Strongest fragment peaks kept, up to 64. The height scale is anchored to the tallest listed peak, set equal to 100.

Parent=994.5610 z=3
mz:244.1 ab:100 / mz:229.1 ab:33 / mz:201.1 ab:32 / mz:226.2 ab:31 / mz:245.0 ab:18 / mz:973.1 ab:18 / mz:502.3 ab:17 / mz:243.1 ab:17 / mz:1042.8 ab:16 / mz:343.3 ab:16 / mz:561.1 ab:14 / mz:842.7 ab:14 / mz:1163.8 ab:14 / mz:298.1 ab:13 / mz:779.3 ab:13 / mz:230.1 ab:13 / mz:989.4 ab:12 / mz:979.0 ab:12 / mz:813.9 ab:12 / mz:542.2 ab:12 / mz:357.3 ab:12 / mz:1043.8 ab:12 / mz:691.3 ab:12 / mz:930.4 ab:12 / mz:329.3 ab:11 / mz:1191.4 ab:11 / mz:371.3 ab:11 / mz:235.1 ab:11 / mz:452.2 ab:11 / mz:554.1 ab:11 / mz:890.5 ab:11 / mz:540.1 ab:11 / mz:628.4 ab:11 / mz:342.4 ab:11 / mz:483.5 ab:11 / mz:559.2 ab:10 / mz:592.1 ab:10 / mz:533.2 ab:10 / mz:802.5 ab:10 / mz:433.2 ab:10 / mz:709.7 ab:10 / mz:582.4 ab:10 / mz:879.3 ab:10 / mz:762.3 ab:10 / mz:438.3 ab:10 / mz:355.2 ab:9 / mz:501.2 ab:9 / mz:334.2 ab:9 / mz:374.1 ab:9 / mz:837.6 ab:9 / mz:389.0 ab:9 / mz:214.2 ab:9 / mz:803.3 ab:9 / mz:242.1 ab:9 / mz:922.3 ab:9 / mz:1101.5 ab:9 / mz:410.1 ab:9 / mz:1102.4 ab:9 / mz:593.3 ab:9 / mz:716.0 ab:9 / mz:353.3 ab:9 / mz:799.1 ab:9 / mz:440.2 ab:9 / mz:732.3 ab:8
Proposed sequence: KIGYVIQQIGLFPHM[Oxidation]TIQQNISLVPK, 90%
Modified residues: oxidation on M15
Molecular formula: C138H225N35O36S
Precursor mass error: +1.3 ppm
Explained intensity: 31%
Observed mass: 2980.661 Da
Order not fixed by the main ion series: K1-I2, G3-Q7, I9-T16, I17-Q18, Q19-N20, I21-S22, P25-K26
Fragment matches:
244.1 y2
229.1 y4++
226.2 y2-H2O
1042.8 b18++
343.3 y3
1163.8 b20++
930.4 b8
802.5 b7
438.3 y4-H2O
214.2 a2
242.1 b2
922.3 b16++

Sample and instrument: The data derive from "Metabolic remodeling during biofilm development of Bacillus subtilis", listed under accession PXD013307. The sample is from Bacillus subtilis subsp. subtilis NCIB 3610 = ATCC 6051 = DSM 10. Experimental condition: strain: NCIB 3610; material: pellicle biofilm cells; time: 32 h. Protein digestion was performed with trypsin. The peptide ions were fragmented by HCD. Fragment masses are of low resolution, good to about 0.5 m/z.